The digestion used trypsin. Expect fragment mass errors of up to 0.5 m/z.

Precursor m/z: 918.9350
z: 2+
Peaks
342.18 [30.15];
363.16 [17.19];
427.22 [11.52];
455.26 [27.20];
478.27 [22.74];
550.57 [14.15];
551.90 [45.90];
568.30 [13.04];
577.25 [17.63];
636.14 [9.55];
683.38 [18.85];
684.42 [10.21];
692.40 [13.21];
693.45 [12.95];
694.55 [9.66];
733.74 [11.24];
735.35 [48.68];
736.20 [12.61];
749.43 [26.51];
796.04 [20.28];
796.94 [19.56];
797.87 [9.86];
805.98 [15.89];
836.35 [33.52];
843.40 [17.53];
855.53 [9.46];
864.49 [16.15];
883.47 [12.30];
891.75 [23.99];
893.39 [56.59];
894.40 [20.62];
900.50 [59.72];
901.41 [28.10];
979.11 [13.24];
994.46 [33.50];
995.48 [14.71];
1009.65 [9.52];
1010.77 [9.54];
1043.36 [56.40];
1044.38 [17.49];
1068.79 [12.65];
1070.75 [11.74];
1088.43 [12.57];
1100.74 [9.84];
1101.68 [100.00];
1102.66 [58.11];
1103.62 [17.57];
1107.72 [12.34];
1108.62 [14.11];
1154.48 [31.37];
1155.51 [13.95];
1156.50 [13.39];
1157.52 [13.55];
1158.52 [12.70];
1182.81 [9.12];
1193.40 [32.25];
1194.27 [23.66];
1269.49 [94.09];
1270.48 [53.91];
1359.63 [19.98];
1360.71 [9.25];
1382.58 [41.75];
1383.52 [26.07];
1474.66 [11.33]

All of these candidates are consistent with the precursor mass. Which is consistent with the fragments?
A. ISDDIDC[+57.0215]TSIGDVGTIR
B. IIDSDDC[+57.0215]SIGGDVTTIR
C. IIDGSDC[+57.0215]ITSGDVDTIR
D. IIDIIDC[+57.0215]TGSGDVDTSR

D. Matching b and y ions: 0 for A, 2 for B, 2 for C and 20 for D.

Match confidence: confident
Fragment ions:
- 342.18: b_3
- 363.16: y_3
- 427.22: a_4
- 455.26: b_4
- 478.27: y_4
- 568.30: b_5
- 577.25: y_5
- 683.38: b_6
- 684.42: b_6 M+1
- 692.40: y_6
- 749.43: y_7
- 805.98: y_15 2+
- 836.35: y_8
- 843.40: b_7
- 893.39: y_9
- 894.40: y_9 M+1
- 994.46: y_10
- 995.48: y_10 M+1
- 1088.43: b_10
- 1154.48: y_11
- 1155.51: y_11 M+1
- 1269.49: y_12
- 1270.48: y_12 M+1
- 1359.63: b_13
- 1360.71: b_13 M+1
- 1382.58: y_13
- 1383.52: y_13 M+1
- 1474.66: b_14